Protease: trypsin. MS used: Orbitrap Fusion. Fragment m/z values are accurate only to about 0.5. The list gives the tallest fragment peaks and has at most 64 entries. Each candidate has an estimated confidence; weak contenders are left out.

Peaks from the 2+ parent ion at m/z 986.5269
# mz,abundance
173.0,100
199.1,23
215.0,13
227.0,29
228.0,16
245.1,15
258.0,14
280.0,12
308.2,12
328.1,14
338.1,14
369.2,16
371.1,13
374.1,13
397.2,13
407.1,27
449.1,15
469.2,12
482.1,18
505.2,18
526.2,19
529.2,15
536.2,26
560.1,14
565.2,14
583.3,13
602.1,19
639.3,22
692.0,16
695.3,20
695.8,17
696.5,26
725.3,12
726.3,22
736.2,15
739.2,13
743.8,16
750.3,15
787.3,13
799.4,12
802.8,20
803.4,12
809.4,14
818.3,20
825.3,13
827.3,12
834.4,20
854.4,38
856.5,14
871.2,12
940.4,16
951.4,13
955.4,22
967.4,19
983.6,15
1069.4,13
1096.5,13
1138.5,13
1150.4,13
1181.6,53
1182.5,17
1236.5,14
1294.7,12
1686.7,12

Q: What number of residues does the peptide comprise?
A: Residues: 18.

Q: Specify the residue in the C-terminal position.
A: Glycine [G].

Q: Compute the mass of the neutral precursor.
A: 1971.039 Da = 2 × (m/z − 1.00728).

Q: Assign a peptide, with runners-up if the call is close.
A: IITPTLGLDEQLVC[+57.0215]FVPG, 99%

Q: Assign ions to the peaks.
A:
173.0  y2
199.1  a2
227.0  b2
328.1  b3
397.2  a4
407.1  b4-H2O
526.2  b5
639.3  b6
809.4  b8
1181.6  b11
1182.5  b11 isotope
1294.7  b12

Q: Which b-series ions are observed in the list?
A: b2, b3, b5, b6, b8, b11 and b12.

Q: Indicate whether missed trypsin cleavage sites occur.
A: No missed sites.